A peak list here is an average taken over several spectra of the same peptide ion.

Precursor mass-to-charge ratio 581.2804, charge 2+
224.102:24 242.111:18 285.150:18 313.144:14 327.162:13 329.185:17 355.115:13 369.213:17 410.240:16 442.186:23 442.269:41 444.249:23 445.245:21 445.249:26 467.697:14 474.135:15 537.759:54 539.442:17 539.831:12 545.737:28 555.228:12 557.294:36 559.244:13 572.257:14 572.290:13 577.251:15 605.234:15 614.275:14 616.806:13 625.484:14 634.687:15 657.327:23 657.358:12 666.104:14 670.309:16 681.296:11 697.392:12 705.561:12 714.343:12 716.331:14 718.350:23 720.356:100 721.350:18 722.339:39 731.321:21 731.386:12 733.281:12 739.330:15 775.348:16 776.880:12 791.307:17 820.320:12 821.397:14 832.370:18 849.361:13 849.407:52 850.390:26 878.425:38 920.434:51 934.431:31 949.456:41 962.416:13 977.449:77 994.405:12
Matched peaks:
224.102  b3-H2O
242.111  b3
285.150  a4
313.144  b4
442.186  b5
442.269  y4
537.759  y10++
557.294  y5
572.257  prec-H2O++
720.356  y6
721.350  y6 isotope
791.307  b8
832.370  y7-NH3
849.407  y7
920.434  y8
977.449  y9
Best hit: SPGAEYDAPVR
Match confidence: 0.99
Close rivals: none in contention
Mods: none
Formula: C50H76N14O18
Backbone bonds with an ion: 8 of 10
Stretches of unproven order: P9-R11

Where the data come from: The sample was sourced from Zea mays. Fragmented using CID.